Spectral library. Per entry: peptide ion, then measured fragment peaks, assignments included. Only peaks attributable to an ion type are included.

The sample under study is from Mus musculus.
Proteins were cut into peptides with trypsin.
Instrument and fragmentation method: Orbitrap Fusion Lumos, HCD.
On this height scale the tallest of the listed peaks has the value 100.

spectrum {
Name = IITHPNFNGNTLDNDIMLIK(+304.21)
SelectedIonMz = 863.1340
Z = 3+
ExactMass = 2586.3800
M/Z	rel_int	label
1666.780	4	b15
1322.683	6	b12
1304.669	6	b12-H2O
1209.601	11	b11
1191.591	9	b11-H2O
1108.551	14	b10
994.506	9	b9
937.490	11	b8
921.613	7	y5
834.394	8	b15++ iso1
833.893	5	b15++
825.384	5	b15-NH3++
823.446	7	b7
808.528	39	y4
677.489	42	y3
676.380	4	b6
605.305	8	b11++
596.302	9	b11-H2O++
564.404	76	y2
465.281	10	b4
458.190	8	internal LDND
451.320	100	y1
437.287	5	a4
345.104	14	internal DND
343.162	5	internal LDN
305.214	11	cleaved tag
245.132	7	internal IM
230.077	13	internal DN
229.118	5	internal LD
227.175	5	b2
217.137	7	internal IM-CO
199.181	10	a2
110.071	7	immonium H
}
How sure: very strong, 99%

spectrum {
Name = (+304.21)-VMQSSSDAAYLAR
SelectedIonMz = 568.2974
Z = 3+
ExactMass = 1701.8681
M/Z	rel_int	label
1040.501	25	y10
1039.502	5	b7
953.469	21	y9
866.438	38	y8
819.432	4	b5-H2O
779.406	32	y7
750.415	14	b4
732.404	15	b4-H2O
664.379	57	y6
663.382	39	b3
635.388	9	a3
593.341	48	y5
535.323	90	b2
522.303	40	y4
404.283	100	b1
376.287	13	a1
359.239	18	y3
342.213	5	y3-NH3
306.146	4	internal AAY
305.214	24	cleaved tag
246.156	10	y2
229.129	6	y2-NH3
175.119	24	y1
175.071	4	internal SS
157.061	11	internal SS-H2O
147.076	5	internal SS-CO
136.076	13	immonium Y
104.053	19	immonium M
101.071	14	immonium Q
}
How sure: very strong, 99%

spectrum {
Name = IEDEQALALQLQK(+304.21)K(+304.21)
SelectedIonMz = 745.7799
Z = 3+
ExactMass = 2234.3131
M/Z	rel_int	label
1124.771	22	y4
883.622	19	y2
811.539	44	y9++ iso1
811.040	29	y9++
776.019	64	y8++ iso1
775.517	41	y8++
718.976	86	y7++
686.299	26	b6
683.458	81	y6++
626.916	80	y5++
618.398	17	y5-NH3++
615.262	14	b5
562.886	77	y4++
506.344	46	y3++
502.178	14	internal EDEQ
487.204	18	b4
451.320	100	y1
444.173	43	internal DEQA
442.314	33	y2++
373.135	57	internal DEQ
358.161	51	b3
355.125	17	internal DEQ-H2O
329.146	13	internal EQA
313.187	20	internal QAL
311.136	21	internal EQA-H2O
305.215	32	cleaved tag
258.108	22	internal EQ
256.166	17	internal ALA
245.077	62	internal ED
243.134	58	b2
242.150	15	internal LQ
240.098	23	internal EQ-H2O
227.066	17	internal ED-H2O
217.082	16	internal ED-CO
215.139	58	a2
185.128	31	internal AL
157.133	12	internal AL-CO
101.071	16	immonium Q
}
How sure: very strong, 99%